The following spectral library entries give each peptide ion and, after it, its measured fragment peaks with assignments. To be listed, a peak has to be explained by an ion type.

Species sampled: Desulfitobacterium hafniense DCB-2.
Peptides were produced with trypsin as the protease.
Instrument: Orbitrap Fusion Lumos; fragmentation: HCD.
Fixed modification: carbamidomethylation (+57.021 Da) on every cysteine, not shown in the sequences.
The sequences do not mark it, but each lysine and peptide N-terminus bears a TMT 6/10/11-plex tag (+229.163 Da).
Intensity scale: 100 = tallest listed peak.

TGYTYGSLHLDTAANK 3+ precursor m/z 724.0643
110.072 100 imm. H
136.077 17 imm. Y
223.157 15 internal LH-CO
230.172 44 whole tag
251.153 17 internal LH
303.226 2 a1
331.221 6 b1
366.181 7 internal HLD
376.279 19 y1
388.243 7 b2
473.297 3 y2-NH3
490.324 23 y2
523.313 7 a3
549.814 5 y8²⁺
551.308 17 b3
561.362 29 y3
605.314 11 b9²⁺
624.362 4 a4
632.399 24 y4
634.346 7 b4-H2O
652.357 34 b4
661.857 3 b10²⁺
719.371 10 b11²⁺
719.872 11 b11²⁺ 13C
733.448 31 y5
760.889 3 b12-H2O²⁺
787.426 5 a5
797.411 3 b5-H2O
815.421 13 b5
830.465 5 y6-H2O
831.457 4 y6-NH3
848.475 50 y6
872.443 29 b6
931.481 26 a7
941.466 28 b7-H2O
943.549 2 y7-H2O
944.542 3 y7-NH3
959.476 82 b7
961.560 31 y7
1044.565 23 a8
1054.550 18 b8-H2O
1072.561 54 b8
1098.620 8 y8
Match confidence: firm, 99%

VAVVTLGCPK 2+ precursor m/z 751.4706
143.119 2 internal AV-CO
171.114 3 internal AV
230.172 100 whole tag
270.184 2 internal AVV
301.246 32 a1
329.242 42 b1
371.233 3 internal AVVT
372.285 12 a2
376.280 17 y1
400.280 73 b2
471.355 14 a3
473.333 80 y2
499.350 61 b3
570.424 5 a4
598.419 35 b4
633.366 14 y3
671.473 3 a5
681.457 12 b5-H2O
690.388 35 y4
699.467 28 b5
784.558 3 a6
794.542 7 b6-H2O
803.473 19 y5
812.552 9 b6
869.575 15 b7
904.521 30 y6
1001.612 9 a8
1003.591 21 y7
1029.607 9 b8
1102.660 9 y8
1173.697 13 y9
Match confidence: firm, 99%